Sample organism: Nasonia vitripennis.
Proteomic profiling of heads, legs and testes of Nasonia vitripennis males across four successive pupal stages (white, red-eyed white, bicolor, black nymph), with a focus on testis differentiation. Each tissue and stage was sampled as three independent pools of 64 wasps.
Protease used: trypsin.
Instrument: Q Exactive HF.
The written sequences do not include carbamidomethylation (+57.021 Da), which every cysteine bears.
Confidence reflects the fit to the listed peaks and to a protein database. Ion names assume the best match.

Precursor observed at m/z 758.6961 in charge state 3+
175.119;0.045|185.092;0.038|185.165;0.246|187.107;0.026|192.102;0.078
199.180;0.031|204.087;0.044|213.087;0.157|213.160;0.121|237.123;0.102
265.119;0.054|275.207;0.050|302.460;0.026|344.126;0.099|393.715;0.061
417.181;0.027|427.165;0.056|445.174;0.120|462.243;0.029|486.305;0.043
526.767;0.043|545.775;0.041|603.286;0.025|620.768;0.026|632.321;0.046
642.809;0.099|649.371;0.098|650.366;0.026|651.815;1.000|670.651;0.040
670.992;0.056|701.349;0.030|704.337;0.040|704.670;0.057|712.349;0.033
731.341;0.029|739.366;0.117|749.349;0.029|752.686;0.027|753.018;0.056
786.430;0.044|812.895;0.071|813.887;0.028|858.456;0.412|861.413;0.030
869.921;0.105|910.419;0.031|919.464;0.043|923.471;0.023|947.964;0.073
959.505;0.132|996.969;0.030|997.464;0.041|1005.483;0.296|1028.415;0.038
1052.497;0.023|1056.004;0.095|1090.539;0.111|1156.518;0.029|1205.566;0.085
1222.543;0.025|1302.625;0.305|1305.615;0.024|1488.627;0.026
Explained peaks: y(1) at 175.12; a(2) at 237.12; b(2) at 265.12; y(6)(2+) at 393.72; y(7)(2+) at 462.24; y(4) at 486.31; y(8)(2+) at 526.77; y(5) at 649.37; y(17)(3+) at 670.65; y(18)(3+) at 704.34; y(18)(3+) iso1 at 704.67; y(12)(2+) at 739.37; precursor-H2O(3+) at 752.69; precursor-NH3(3+) at 753.02; y(6) at 786.43; y(13)(2+) at 812.90; y(14)-NH3(2+) at 861.41; y(14)(2+) at 869.92; y(15)(2+) at 919.46; y(7) at 923.47; y(16)(2+) at 947.96; y(17)-NH3(2+) at 996.97; y(17)-NH3(2+) iso1 at 997.46; y(17)(2+) at 1005.48; y(18)(2+) at 1056.00; b(11) at 1222.54; b(13) at 1488.63
Peptide matches:
  YTN[Deamidated]GVNFPGRDEHHYITPR - near certain, 99%
Precursor mass error: +2.2 ppm
Cleavages seen: 13 of 18
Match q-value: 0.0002
Protein: Uncharacterized protein (A0A7M7G0T6)
Location: 309-327
Neutral mass: 2273.066 Da
Residues the ladder does not order: P8-D11, I16-P18